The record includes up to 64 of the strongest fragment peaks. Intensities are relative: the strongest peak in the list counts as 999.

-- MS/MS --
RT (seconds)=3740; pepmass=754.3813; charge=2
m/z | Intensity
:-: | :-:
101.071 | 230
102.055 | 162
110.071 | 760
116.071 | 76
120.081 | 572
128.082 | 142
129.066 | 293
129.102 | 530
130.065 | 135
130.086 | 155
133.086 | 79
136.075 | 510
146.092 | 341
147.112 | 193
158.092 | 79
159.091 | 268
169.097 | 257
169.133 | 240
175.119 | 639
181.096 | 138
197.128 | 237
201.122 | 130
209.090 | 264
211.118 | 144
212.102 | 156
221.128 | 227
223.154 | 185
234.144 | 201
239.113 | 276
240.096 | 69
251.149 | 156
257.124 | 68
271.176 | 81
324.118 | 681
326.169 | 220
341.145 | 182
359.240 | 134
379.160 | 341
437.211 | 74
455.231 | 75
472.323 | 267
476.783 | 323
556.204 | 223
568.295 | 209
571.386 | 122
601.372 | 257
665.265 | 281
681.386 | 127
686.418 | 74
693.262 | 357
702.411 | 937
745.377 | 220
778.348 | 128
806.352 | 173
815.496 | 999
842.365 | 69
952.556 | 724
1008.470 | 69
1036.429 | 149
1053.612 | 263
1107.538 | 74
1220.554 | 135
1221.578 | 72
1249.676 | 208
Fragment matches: 175.119 = y1 +R, 359.240 = y3 +AL, 472.323 = y4 +L, 601.372 = y5 +E, 702.411 = y6 +T, 815.496 = y7 +L, 952.556 = y8 +H, 476.783 = y8(2+), 1053.612 = y9 +T, 209.090 = b2 +(-17.03)-QP, 324.118 = b3 +D, 556.204 = b5 +MT, 693.262 = b6 +H, 806.352 = b7 +L, 1036.429 = b9 +TE, 1220.554 = b11 +LA, 158.092 = y1-NH3, 271.176 = y2-NH3, 181.096 = a2, 665.265 = a6, 778.348 = a7, 745.377 = p-H2O(2+), 211.118 = internal TH-CO, 223.154 = internal HL-CO, 239.113 = internal TH, 251.149 = internal HL, 101.071 = immonium Q, 102.055 = immonium E, 110.071 = immonium H
Candidate sequences: {"(-17.03)-QPDMTHLTELALR": "99%"}
Elemental formula: C65H106N18O21S | Theoretical neutral mass: 1506.7501 Da | Precursor error: -1.3 ppm | Bonds covered: 11 of 12 | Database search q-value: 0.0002 | Protein match: VPS35 endosomal protein-sorting factor-like (VPS35L, Q7Z3J2) | Position in protein: 944-956 | Organism: Homo sapiens

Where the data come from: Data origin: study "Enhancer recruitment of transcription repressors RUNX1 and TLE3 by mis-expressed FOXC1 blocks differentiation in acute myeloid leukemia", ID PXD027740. The sample under study is from Homo sapiens. The study asks how mis-expressed FOXC1 blocks monocyte/macrophage differentiation in acute myeloid leukemia. RIME (rapid immunoprecipitation mass spectrometry of endogenous protein) with a FOXC1 antibody versus an IgG isotype control was used to identify FOXC1 chromatin-associated interaction partners in the Fujioka AML cell line and in primary AML cells. Protein cleavage by trypsin. The instrument in this experiment was Q Exactive; ions were fragmented by HCD.